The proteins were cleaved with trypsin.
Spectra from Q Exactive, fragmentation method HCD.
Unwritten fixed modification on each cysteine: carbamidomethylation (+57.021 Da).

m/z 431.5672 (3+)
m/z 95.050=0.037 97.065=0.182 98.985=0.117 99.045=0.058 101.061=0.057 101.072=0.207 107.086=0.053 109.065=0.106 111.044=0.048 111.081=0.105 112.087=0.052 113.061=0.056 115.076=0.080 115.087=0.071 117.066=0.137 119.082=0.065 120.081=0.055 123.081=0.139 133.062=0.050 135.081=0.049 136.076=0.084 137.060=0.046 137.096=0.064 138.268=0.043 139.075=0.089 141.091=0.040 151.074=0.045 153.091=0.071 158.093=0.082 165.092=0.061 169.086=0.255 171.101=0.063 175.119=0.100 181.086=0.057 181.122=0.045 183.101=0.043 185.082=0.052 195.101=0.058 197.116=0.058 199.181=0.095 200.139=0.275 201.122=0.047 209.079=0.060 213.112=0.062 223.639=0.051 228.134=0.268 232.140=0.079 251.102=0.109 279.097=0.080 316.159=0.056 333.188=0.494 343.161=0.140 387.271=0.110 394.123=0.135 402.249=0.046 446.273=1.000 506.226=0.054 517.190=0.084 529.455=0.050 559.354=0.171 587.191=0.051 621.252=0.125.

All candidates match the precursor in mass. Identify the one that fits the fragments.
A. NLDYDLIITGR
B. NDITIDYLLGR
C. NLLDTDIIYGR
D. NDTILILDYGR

A

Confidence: 99%
Fragment ions: 175.119: y1 | 232.140: y2 | 333.188: y3 | 446.273: y4 | 223.639: y4^2 | 559.354: y5 | 228.134: b2 | 343.161: b3 | 506.226: b4 | 621.252: b5 | 158.093: y1-NH3 | 316.159: y3-NH3 | 200.139: a2 | 251.102: internal-DY-CO | 279.097: internal-DY | 394.123: internal-DYD | 112.087: Imm-R-NH3 | 136.076: Imm-Y